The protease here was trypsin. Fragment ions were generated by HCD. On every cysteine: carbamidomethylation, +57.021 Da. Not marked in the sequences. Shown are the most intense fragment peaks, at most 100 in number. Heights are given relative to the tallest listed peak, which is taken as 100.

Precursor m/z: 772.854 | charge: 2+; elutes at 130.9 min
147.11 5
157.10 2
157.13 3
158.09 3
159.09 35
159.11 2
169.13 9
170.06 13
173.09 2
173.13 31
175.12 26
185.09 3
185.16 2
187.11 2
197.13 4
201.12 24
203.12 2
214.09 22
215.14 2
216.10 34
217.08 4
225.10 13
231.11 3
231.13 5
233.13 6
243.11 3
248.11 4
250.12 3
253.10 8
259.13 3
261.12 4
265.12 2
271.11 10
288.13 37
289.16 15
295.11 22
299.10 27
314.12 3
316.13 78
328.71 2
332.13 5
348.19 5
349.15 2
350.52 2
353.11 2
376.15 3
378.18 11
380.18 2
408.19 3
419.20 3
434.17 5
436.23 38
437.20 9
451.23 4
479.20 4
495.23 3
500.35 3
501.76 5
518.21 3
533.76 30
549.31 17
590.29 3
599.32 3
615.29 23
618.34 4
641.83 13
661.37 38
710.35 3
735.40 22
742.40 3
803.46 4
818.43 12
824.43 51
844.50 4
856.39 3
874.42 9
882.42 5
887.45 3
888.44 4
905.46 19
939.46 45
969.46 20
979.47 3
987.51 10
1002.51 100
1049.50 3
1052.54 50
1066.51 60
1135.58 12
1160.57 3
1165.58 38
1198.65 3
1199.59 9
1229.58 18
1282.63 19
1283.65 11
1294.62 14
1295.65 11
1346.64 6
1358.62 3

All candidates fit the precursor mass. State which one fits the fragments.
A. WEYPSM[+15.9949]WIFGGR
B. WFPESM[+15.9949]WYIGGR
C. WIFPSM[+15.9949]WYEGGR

A = WEYPSM[+15.9949]WIFGGR. Series b and y, matched ions: 14 for A, 3 for B and 3 for C.

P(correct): 99%
Annotation: 158.09 y1-NH3 | 159.09 imm. W | 175.12 y1 | 288.13 a2 | 289.16 y3 | 314.12 int(PSM[+15.9949]-H2O) | 316.13 b2 | 332.13 int(PSM[+15.9949]) | 419.20 y4-NH3 | 436.23 y4 | 479.20 b3 | 501.76 y9-CH4SO++ | 518.21 int(PSM[+15.9949]W) | 533.76 y9++ | 549.31 y5 | 615.29 y10++ | 735.40 y6 | 818.43 y7-CH4SO | 882.42 y7 | 905.46 y8-CH4SO | 969.46 y8 | 1002.51 y9-CH4SO | 1066.51 y9 | 1165.58 y10-CH4SO | 1229.58 y10 | 1294.62 y11-CH4SO | 1358.62 y11